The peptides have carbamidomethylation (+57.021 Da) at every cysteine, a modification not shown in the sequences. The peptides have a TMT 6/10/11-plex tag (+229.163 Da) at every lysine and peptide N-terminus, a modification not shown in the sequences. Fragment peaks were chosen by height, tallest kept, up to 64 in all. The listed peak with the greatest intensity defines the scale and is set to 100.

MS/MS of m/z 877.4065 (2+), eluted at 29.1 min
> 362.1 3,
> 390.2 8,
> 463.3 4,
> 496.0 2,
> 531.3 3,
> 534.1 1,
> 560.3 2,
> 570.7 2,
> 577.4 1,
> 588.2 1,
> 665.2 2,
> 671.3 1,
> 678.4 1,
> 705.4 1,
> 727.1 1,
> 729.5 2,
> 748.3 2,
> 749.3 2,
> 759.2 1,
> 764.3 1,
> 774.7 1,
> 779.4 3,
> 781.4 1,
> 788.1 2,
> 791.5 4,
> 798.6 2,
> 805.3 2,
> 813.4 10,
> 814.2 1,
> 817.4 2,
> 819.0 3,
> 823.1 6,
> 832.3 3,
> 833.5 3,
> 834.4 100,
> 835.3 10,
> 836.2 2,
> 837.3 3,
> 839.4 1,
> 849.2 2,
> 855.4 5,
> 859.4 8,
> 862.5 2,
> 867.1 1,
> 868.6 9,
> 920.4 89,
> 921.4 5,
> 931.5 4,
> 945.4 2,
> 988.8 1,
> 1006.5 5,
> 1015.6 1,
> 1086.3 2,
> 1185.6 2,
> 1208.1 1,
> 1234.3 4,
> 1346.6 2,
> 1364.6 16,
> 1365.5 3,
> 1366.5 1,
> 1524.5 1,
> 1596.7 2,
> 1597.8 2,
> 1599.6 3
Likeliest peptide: CPTCGDPCNSK 99%
Modified residues: only the fixed ones; Chemical formula: C64[13C]8H118N18[15N]2O24S3; Error: -0.8 ppm; From protein: Integrin beta-6 (ITGB6, P18564); Residues: 617-627; Order taken from the database: P2-C4, P7-C8, S10-K11
Assigned peaks: a1 = 362.1 | b1 = 390.2 | y2 = 463.3 | y3 = 577.4 | b5 = 805.3 | y5-NH3 = 817.4 | y5 = 834.4 | y5 isotope = 835.3 | precursor-H2O 2+ = 868.6 | b6 = 920.4 | b6 isotope = 921.4 | y6-H2O = 931.5 | y7 = 1006.5 | y10-H2O = 1346.6 | y10 = 1364.6 | y10 isotope = 1365.5

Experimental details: Organism(s): Homo sapiens. The sample: fraction: 17. Protein cleavage by trypsin. The measurements used Orbitrap Fusion Lumos as the mass spectrometer and CID for fragmentation. Fragment tolerance: 0.5 m/z.